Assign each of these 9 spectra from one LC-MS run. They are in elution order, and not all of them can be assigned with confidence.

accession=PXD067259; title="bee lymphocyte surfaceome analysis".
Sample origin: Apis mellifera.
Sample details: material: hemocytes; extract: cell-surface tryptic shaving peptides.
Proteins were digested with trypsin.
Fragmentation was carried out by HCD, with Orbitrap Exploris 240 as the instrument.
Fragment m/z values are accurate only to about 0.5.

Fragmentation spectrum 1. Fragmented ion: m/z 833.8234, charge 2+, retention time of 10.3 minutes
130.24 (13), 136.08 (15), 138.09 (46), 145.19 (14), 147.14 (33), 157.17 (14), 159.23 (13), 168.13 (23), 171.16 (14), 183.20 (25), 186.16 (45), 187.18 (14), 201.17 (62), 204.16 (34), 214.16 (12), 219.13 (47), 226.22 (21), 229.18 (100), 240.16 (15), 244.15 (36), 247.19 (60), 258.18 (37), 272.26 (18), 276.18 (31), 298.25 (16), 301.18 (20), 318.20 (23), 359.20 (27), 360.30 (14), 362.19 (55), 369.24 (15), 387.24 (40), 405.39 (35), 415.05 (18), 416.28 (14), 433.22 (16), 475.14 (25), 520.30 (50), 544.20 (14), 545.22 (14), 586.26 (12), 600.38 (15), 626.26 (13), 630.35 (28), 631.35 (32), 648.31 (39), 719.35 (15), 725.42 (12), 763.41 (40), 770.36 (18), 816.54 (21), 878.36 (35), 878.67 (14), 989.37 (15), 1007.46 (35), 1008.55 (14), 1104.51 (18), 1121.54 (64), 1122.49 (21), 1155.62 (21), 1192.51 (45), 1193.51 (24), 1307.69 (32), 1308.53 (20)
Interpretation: IDMDANEDDQDEEK
Conf.: 99%
Elemental formula: C64H99N17O33S
Intensity explained: 49%
Cleavages seen: 12 of 13
Explained peaks: 147.14 y1 | 201.17 a2 | 229.18 b2 | 258.18 y2-H2O | 276.18 y2 | 387.24 y3-H2O | 405.39 y3 | 475.14 b4 | 520.30 y4 | 630.35 y5-H2O | 631.35 y5-NH3 | 648.31 y5 | 763.41 y6 | 878.36 y7 | 1007.46 y8 | 1008.55 y8 isotope | 1104.51 y9-NH3 | 1121.54 y9 | 1122.49 y9 isotope | 1192.51 y10 | 1193.51 y10 isotope | 1307.69 y11 | 1308.53 y11 isotope

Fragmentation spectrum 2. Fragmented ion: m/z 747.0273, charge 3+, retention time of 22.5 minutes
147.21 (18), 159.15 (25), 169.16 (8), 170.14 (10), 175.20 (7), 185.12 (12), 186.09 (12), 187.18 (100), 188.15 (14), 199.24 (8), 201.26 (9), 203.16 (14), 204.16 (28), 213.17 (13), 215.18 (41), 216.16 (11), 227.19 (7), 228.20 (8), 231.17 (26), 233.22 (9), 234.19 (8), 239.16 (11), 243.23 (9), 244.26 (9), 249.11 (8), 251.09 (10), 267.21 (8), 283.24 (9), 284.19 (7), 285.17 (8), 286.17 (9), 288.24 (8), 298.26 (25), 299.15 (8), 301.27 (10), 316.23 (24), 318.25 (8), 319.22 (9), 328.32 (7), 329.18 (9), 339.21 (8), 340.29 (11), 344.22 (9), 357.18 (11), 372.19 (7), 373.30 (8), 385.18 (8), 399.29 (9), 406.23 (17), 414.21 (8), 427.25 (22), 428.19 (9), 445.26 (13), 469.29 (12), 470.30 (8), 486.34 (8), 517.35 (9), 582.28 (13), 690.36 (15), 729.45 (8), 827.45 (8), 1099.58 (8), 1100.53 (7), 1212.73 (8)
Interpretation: DVTELTTHEINTGHGNLSDGK with an M+1 precursor
Conf.: 99%
Elemental formula: C92H148N28O37
Intensity explained: 44%
Cleavages seen: 11 of 20
Explained peaks: 147.21 y1 | 187.18 a2 | 204.16 y2 | 215.18 b2 | 288.24 a3 | 298.26 b3-H2O | 301.27 y3-H2O | 316.23 b3 | 319.22 y3 | 406.23 y4 | 414.21 y8++ | 427.25 b4-H2O | 445.26 b4 | 690.36 y7 | 827.45 y8 | 1099.58 y11 | 1212.73 y12

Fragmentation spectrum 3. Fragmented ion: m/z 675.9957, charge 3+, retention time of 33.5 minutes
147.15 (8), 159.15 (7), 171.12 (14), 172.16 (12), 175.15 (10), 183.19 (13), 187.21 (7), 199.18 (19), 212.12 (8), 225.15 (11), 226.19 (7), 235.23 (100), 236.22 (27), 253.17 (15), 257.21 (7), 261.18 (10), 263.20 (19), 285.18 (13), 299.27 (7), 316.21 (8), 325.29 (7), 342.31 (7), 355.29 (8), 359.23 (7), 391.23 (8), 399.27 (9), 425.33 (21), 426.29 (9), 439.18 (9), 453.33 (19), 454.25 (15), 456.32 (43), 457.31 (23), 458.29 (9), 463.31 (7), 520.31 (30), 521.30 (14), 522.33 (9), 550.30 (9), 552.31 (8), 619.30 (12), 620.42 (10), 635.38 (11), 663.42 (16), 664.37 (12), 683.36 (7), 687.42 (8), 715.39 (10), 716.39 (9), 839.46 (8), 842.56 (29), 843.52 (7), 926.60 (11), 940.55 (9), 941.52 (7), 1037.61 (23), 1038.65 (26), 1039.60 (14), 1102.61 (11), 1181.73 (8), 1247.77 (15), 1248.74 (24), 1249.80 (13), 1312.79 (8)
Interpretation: YVSLDHPIPTGYYPTM[+15.9949]R
Conf.: 45%
Alternative assignments: another sequence or form (prob. 55%)
Explained peaks: 175.15 y1 | 212.12 y3++ | 235.23 a2 | 263.20 b2 | 342.31 y5++ | 520.31 y4 | 550.30 a5 | 663.42 b12-H2O++ | 683.36 y5 | 687.42 a6 | 715.39 b6 | 926.60 b16++

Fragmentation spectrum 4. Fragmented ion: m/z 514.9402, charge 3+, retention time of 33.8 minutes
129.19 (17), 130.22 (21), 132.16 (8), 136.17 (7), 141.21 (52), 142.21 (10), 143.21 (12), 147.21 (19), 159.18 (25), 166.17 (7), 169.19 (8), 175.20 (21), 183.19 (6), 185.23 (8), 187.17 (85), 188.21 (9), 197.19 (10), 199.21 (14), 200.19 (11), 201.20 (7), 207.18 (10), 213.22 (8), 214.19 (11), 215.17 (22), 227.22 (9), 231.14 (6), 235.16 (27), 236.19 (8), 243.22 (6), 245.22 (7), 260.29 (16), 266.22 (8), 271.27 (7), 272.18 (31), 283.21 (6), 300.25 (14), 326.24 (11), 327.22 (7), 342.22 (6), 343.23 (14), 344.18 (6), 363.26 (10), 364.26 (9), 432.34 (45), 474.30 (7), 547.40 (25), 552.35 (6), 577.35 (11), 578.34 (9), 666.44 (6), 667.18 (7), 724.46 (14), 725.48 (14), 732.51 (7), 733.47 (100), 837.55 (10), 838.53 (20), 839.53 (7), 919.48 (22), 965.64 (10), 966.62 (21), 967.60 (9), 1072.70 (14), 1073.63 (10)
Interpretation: ITEPHQIFSFPAR
Conf.: 99%
Elemental formula: C72H107N19O19
Intensity explained: 25%
Cleavages seen: 7 of 12
Explained peaks: 175.20 y1 | 187.17 a2 | 197.19 b2-H2O | 215.17 b2 | 326.24 b3-H2O or y3-NH3 | 343.23 y3 | 474.30 y8-H2O++ | 577.35 y5 | 724.46 y6 | 837.55 y7 | 965.64 y8 | 966.62 b8 | 967.60 b8 isotope

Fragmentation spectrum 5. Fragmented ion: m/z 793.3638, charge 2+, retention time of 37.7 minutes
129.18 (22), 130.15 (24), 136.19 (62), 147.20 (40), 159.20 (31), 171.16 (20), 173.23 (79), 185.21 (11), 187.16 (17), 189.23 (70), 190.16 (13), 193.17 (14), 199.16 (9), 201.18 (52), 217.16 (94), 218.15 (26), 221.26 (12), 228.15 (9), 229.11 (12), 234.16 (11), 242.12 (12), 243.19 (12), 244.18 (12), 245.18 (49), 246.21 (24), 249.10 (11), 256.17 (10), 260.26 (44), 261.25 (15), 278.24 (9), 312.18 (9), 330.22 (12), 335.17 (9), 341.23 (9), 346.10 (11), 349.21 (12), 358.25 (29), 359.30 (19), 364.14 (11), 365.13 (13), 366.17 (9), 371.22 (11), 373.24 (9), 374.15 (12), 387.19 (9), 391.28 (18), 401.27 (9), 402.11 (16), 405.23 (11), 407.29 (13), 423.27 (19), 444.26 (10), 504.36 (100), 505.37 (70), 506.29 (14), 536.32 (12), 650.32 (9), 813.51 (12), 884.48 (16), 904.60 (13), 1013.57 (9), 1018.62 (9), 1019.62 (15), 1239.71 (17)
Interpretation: SEMGYDGDNIPFIK
Conf.: 99%
Elemental formula: C70H104N16O24S
Intensity explained: 38%
Cleavages seen: 7 of 13
Explained peaks: 129.18 y1-H2O | 130.15 y1-NH3 | 136.19 imm Y | 147.20 y1 | 189.23 a2 | 199.16 b2-H2O | 217.16 b2 | 243.19 y2-NH3 | 260.26 y2 | 330.22 b3-H2O | 387.19 b4-H2O | 405.23 b4 | 407.29 y3 | 504.36 y4 | 1018.62 y9

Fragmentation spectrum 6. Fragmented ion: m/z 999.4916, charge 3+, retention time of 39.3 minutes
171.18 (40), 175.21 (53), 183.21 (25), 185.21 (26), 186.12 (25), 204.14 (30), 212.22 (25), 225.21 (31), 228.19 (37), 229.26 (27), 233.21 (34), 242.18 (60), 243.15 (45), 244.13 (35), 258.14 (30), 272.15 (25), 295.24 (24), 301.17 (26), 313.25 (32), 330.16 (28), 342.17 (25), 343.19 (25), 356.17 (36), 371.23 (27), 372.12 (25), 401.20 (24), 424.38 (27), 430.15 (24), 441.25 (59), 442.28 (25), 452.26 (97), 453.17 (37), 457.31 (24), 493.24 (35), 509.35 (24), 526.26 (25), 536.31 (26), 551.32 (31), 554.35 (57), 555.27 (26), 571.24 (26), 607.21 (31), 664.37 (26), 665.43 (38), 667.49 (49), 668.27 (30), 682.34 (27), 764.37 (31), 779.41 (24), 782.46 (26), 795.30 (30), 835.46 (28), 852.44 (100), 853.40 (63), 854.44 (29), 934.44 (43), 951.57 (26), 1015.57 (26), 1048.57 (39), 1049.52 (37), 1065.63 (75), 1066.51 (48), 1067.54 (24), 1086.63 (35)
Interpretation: LQPTNQLINPTSGYTSTLNVGNNDYNR with an M+2 precursor
Conf.: 90%
Elemental formula: C127H200N38O46
Intensity explained: 40%
Cleavages seen: 10 of 26
Explained peaks: 175.21 y1 | 225.21 b2-NH3 | 242.18 b2 | 272.15 y2-NH3 | 452.26 y3 | 453.17 y3 isotope | 536.31 b5-H2O | 554.35 b5 | 555.27 b5 isotope | 664.37 b6-H2O or y5-NH3 | 665.43 b6-NH3 | 682.34 b6 | 764.37 b14++ | 795.30 y6 | 835.46 y15-H2O++ or y7-NH3 | 852.44 y7 | 853.40 y7 isotope | 951.57 y8 | 1065.63 y9 | 1066.51 y9 isotope

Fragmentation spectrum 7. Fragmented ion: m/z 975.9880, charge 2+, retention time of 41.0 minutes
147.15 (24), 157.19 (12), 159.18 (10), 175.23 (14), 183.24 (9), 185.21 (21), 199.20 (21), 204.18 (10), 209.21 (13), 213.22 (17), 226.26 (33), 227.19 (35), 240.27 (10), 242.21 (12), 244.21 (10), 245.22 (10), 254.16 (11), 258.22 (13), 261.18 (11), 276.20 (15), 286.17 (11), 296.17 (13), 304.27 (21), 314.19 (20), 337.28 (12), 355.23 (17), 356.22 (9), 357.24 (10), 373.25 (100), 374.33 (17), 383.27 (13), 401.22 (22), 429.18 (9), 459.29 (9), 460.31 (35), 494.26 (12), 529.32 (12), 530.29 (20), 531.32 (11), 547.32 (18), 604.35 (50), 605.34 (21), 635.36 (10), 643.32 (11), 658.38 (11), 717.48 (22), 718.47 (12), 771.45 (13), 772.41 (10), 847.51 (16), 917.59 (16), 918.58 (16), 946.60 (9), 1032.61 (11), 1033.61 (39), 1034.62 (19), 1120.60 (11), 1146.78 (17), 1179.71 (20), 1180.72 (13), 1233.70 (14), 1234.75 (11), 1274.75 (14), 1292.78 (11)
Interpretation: KPSSEELFDSLIGSSPEK with an M+1 precursor
Conf.: 99%
Elemental formula: C85H136N20O32
Intensity explained: 60%
Cleavages seen: 14 of 17
Explained peaks: 147.15 y1 | 209.21 b2-NH3 | 226.26 b2 | 258.22 y2-H2O | 276.20 y2 | 296.17 b3-NH3 | 373.25 y3 | 374.33 y3 isotope | 383.27 b4-NH3 | 459.29 y9++ | 460.31 y4 | 529.32 b5 | 530.29 y5-NH3 | 547.32 y5 | 604.35 y6 | 605.34 y6 isotope | 658.38 b6 | 717.48 y7 | 718.47 y7 isotope | 771.45 b7 | 917.59 y9 | 918.58 b8 | 1032.61 y10 | 1033.61 b9 | 1034.62 b9 isotope | 1120.60 b10 | 1179.71 y11 | 1180.72 y11 isotope | 1233.70 b11 | 1234.75 b11 isotope | 1274.75 y12-H2O | 1292.78 y12

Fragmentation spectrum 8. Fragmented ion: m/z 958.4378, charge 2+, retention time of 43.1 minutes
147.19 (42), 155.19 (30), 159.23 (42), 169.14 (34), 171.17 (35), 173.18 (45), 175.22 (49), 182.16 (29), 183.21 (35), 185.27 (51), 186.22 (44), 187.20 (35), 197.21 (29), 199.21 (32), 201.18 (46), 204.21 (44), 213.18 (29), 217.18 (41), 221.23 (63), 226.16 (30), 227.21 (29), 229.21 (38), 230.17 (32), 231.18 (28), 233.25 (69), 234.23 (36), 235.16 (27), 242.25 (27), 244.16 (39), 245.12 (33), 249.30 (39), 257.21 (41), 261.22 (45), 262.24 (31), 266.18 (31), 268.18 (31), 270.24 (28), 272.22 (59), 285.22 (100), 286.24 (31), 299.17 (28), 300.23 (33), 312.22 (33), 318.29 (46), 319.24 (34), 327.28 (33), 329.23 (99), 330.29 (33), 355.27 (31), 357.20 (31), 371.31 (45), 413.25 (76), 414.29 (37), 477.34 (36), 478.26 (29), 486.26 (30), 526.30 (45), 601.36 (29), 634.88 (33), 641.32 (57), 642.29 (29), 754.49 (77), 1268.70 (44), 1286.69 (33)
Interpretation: FHQLDITDDNSISTFY
Conf.: 99%
Elemental formula: C86H122N20O30
Intensity explained: 23%
Cleavages seen: 8 of 15
Explained peaks: 182.16 y1 | 257.21 a2 | 285.22 b2 | 329.23 y2 | 413.25 b3 | 526.30 b4 | 641.32 b5 | 642.29 b5 isotope | 754.49 b6 | 1286.69 b11

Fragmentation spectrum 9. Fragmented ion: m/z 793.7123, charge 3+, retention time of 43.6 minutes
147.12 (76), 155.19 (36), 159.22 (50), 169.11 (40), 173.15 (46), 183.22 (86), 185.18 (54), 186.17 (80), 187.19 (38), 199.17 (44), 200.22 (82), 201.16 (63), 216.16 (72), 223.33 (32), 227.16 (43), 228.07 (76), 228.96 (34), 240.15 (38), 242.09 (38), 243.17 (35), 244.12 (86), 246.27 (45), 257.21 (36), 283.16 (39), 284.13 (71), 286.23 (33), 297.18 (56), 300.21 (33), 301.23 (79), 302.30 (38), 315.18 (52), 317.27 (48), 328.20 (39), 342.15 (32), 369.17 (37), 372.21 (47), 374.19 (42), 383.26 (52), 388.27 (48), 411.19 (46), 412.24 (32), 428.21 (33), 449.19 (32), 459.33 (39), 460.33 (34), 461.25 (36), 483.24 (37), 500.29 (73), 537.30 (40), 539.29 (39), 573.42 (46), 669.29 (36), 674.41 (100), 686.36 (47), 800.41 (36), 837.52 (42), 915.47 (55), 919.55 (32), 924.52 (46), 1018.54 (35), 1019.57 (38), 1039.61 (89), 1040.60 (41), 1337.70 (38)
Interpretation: NEGQAWNIEANIDSYTNAAAVK
Conf.: 99%
Elemental formula: C102H155N29O37
Intensity explained: 38%
Cleavages seen: 16 of 21
Explained peaks: 147.12 y1 | 159.22 imm W | 216.16 a2 | 244.12 b2 | 246.27 y2 | 283.16 b3-H2O | 301.23 b3 | 317.27 y3 | 388.27 y4 | 459.33 y5 | 500.29 b5 | 573.42 y6 | 669.29 y13++ or b6-NH3 | 674.41 y7 | 686.36 b6 | 800.41 b7 | 837.52 y8 | 924.52 y9 | 1039.61 y10 | 1040.60 y10 isotope | 1337.70 y13